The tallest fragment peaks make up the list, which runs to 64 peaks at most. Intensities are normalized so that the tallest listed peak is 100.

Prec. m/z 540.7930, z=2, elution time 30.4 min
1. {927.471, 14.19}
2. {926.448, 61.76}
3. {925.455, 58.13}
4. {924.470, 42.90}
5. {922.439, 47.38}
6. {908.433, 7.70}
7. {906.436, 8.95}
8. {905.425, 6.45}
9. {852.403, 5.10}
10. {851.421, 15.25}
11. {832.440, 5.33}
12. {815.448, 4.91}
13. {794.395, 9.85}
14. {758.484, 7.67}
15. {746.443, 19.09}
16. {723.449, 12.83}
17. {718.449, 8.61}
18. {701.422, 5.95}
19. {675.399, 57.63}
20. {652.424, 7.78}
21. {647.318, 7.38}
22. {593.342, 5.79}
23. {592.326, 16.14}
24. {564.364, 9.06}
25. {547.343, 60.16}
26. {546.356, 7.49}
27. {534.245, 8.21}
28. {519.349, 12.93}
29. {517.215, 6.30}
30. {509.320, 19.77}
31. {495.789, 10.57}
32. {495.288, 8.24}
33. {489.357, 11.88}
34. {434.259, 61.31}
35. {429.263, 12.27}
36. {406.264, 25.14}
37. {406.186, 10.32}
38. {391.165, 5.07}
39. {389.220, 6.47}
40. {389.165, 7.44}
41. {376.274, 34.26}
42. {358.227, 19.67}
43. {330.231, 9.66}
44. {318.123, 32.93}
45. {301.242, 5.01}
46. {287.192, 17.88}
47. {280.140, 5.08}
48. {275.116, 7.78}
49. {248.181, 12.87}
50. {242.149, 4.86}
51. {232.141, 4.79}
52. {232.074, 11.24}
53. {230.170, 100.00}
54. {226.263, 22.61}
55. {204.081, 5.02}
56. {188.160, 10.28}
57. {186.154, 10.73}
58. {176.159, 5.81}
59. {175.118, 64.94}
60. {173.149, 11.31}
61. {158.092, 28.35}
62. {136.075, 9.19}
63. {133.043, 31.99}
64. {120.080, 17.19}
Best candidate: (tmt)-GFIQAC(cam)R (confidence 99%)
Mods: a TMT 6/10/11-plex tag on the N-terminus and carbamidomethylation on C6 | Chemical formula: C44[13C]4H78N13[15N]O12S | Theoretical neutral mass: 1079.5749 Da | Precursor mass error: -3.2 ppm | Explained intensity: 49% | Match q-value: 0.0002 | Source protein: Zinc finger ZZ-type and EF-hand domain-containing protein 1 (ZZEF1, O43149) | Precursor neutral mass: 1079.571 Da | Stretches of unproven order: none
Peak annotations: 120.080 (imm F); 133.043 (imm C(cam)); 158.092 (y1-NH3); 175.118 (y1); 230.170 (intact tag); 287.192 (b1); 318.123 (y2-NH3); 389.165 (y3-NH3); 389.220 (int(FIQ)); 406.186 (y3); 406.264 (a2); 434.259 (b2); 517.215 (y4-NH3); 519.349 (a3); 534.245 (y4); 547.343 (b3); 675.399 (b4); 718.449 (a5); 746.443 (b5); 794.395 (y6)

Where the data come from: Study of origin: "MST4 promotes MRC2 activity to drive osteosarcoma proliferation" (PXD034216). The sample is from Homo sapiens. Conditions of this sample: strain: SaOS-2; material: osteosarcoma cells; tmt mix: MST4 overexpression and empty vector control, three replicates each. The digestion used trypsin. Instrument and fragmentation method: Orbitrap Fusion, HCD.